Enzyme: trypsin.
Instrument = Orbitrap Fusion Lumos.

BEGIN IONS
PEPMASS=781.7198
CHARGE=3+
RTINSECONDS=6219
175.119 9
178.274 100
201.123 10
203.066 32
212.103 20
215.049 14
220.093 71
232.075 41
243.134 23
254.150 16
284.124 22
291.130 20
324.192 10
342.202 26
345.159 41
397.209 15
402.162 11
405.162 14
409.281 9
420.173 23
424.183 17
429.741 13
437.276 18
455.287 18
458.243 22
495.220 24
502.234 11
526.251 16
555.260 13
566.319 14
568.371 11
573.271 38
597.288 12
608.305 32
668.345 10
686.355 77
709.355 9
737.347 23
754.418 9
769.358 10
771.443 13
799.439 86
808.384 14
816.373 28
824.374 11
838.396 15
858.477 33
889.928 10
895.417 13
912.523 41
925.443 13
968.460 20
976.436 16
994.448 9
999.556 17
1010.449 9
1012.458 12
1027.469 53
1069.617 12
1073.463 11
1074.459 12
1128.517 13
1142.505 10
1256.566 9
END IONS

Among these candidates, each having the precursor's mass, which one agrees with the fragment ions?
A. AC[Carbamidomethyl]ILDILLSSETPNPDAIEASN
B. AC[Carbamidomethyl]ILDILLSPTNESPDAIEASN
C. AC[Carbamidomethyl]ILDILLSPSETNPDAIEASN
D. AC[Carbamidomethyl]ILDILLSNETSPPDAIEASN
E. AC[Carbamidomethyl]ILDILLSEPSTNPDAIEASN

A, peptide AC[Carbamidomethyl]ILDILLSSETPNPDAIEASN. Matched b and y ions stand at 14 for A, 12 for B, 12 for C, 12 for D and 12 for E.

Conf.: high, 99%
Fragment matches: 799.439 b7 | 686.355 b6 | 220.093 y2 | 1027.469 y10 | 232.075 b2 | 912.523 b8 | 345.159 b3 | 573.271 b5 | 203.066 y2-NH3 | 608.305 int PNPDAI | 816.373 y8 | 342.202 int ILD | 495.220 int PNPDA | 243.134 int IE | 420.173 y4 | 284.124 int PDA | 458.243 b4 | 291.130 y3 | 212.103 int PN | 455.287 int ILDI | 424.183 int PNPD | 999.556 b9 | 526.251 int PDAIE | 397.209 int PDAI | 405.162 int SSET | 555.260 b5-H2O | 771.443 a7 | 1128.517 y11 | 597.288 int PDAIEA | 402.162 y4-H2O | 502.234 int C[Carbamidomethyl]ILD | 201.123 int LS | 668.345 b6-H2O | 1010.449 y10-NH3